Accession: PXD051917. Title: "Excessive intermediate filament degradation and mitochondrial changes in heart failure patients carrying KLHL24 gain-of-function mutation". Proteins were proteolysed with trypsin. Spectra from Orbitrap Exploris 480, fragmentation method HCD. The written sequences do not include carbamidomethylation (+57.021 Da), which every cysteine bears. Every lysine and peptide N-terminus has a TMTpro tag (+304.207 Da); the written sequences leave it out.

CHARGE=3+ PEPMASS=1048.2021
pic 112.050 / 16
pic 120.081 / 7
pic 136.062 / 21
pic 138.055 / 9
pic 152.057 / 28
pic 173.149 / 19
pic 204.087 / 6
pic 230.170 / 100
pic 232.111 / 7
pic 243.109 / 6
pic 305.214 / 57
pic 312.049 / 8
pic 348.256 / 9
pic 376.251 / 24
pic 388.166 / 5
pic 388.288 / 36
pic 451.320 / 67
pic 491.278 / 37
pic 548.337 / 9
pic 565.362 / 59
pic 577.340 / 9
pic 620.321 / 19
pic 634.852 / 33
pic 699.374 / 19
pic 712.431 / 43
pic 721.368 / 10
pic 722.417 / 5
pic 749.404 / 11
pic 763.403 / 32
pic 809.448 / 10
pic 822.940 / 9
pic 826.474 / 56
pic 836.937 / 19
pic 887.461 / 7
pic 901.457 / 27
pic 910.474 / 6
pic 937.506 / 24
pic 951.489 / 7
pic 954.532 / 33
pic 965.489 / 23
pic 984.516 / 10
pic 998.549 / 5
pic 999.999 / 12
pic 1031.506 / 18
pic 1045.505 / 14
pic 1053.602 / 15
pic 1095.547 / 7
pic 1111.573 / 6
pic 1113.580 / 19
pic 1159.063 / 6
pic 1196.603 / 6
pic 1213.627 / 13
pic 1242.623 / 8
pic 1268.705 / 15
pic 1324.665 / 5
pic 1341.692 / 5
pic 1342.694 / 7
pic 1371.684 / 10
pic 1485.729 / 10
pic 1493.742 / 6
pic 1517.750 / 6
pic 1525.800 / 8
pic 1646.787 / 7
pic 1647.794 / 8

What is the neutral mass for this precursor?
Computed: 3141.584 Da. Method: (m/z − 1.00728) × 3.

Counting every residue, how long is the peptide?
The peptide is 18 residues long.

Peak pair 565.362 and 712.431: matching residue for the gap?
The distance between the peaks is 147.069, which fits the residue mass of phenylalanine (F), 147.068.

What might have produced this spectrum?
ADETKDEQFEQCVQNFNK (confidence 0.99)

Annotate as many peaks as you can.
Imm-F at 120.081; int(QN) at 243.109; intact tag at 305.214; a1 at 348.256; b1 at 376.251; int(QCV) at 388.166; y1 at 451.320; b2 at 491.278; y2-NH3 at 548.337; y2 at 565.362; b5²⁺ at 577.340; b3 at 620.321; b6²⁺ at 634.852; b7²⁺ at 699.374; y3 at 712.431; b4 at 721.368; b8²⁺ at 763.403; y4-NH3 at 809.448; y4 at 826.474; b9²⁺ at 836.937; b10²⁺ at 901.457; y5-NH3 at 937.506; y5 at 954.532; b11²⁺ at 965.489; b12²⁺ at 1045.505; y6 at 1053.602; b14²⁺ at 1159.063; y7-NH3 at 1196.603; y7 at 1213.627; b6 at 1268.705; y8-NH3 at 1324.665; y8 at 1341.692; y8 iso1 at 1342.694; b8 at 1525.800

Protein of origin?
Myc box-dependent-interacting protein 1 (BIN1, O00499), residues 36 to 53.